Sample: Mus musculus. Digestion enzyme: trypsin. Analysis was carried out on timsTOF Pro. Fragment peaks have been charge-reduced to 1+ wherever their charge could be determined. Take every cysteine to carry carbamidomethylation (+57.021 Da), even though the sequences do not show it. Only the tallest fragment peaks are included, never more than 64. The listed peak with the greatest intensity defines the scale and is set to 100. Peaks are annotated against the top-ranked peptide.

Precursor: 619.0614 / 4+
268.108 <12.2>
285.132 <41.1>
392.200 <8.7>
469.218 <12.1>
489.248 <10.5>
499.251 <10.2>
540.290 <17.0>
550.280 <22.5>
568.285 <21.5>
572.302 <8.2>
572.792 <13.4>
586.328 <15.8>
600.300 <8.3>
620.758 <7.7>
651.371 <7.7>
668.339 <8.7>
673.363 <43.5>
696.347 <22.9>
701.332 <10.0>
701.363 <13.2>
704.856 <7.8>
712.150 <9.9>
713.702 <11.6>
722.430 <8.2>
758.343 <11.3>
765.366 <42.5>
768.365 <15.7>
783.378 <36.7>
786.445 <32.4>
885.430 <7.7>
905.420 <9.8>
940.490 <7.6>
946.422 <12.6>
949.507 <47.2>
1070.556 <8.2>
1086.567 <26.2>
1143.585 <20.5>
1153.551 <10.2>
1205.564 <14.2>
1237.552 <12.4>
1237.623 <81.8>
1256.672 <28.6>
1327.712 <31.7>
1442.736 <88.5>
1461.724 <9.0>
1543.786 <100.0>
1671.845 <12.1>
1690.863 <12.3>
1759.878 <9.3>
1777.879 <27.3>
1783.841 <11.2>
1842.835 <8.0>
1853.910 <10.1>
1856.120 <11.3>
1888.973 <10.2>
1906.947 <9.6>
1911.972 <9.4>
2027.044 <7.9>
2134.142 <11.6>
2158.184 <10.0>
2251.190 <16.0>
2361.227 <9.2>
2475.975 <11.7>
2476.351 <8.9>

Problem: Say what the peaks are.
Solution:
* 1543.786 = y14
* 1442.736 = y13
* 949.507 = y8
* 673.363 = y6
* 765.366 = b7-H2O
* 285.132 = b2
* 783.378 = b7
* 786.445 = y7
* 1327.712 = y12
* 1256.672 = y11
* 1777.879 = y16
* 1086.567 = y9
* 696.347 = b6
* 550.280 = b5-H2O
* 568.285 = b5
* 1143.585 = y10
* 540.290 = a5
* 586.328 = y5
* 1690.863 = y15
* 469.218 = b4
* 1783.841 = b16-NH3
* 499.251 = internal PSVQS
* 1759.878 = y16-H2O
* 572.302 = y10++

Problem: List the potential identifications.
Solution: FHPSVQSFTDAIGHYISGERPK
Conf.: very high, 99%

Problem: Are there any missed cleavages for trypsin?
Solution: None.

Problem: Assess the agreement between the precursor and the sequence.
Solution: That is an error of -0.9 ppm, since the calculated m/z is 619.0619.